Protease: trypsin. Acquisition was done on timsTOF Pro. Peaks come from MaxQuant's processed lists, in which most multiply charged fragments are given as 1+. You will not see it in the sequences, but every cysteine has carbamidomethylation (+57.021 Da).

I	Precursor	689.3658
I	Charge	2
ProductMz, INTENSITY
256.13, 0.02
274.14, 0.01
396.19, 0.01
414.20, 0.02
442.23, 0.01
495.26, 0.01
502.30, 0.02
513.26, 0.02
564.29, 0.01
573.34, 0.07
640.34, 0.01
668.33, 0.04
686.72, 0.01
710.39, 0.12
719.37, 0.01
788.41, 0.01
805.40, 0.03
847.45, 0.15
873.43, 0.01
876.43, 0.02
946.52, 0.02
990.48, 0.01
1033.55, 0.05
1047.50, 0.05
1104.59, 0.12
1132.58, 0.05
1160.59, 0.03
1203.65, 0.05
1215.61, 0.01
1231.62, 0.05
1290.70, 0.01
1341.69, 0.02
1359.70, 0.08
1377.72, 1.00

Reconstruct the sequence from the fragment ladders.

At charge 2+, a precursor m/z of 689.3658 gives a neutral mass of 1376.717 Da.

With water plus a proton (19.018) as the starting point, the y ladder from the C-terminus reads:
y 502.30: +483.28 = residues left unassigned
y 573.34: +71.04 = A
y 710.39: +137.05 = H
y 847.45: +137.06 = H
y 946.52: +99.07 = V
y 1033.55: +87.03 = S
y 1104.59: +71.04 = A
y 1203.65: +99.06 = V
y 1290.70: +87.05 = S
Step from the final y ion to the whole peptide (MH+): 87.02 = S

b fragments, read from the N-terminus, starting with one proton (1.007):
b 274.14: +273.13 = possibly C(+57.02) + L/I (order not shown)
b 668.33: +394.19 = residues left unassigned
b 805.40: +137.07 = H
b 876.43: +71.03 = A
b 990.48: +114.05 = N
b 1047.50: +57.02 = G
b 1160.59: +113.09 = L/I
b 1231.62: +71.03 = A
Difference between MH+ less water and the last b ion: 128.09 = K

The peptide assignment is SSVASVHHANGLAK, for which the calculated mass is 1376.716 Da. The mass differences alone cannot distinguish L from I.

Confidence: near certain, 99%
Fragment assignments: 502.30 = y5; 573.34 = y6; 710.39 = y7; 847.45 = y8; 946.52 = y9; 1033.55 = y10; 1104.59 = y11; 1203.65 = y12; 1290.70 = y13; 274.14 = b3; 668.33 = b7; 805.40 = b8; 876.43 = b9; 990.48 = b10; 1047.50 = b11; 1160.59 = b12; 1231.62 = b13; 256.13 = b3-H2O; 414.20 = b5-H2O; 513.26 = b6-H2O; 640.34 = a7; 1132.58 = a12; 1377.72 = parent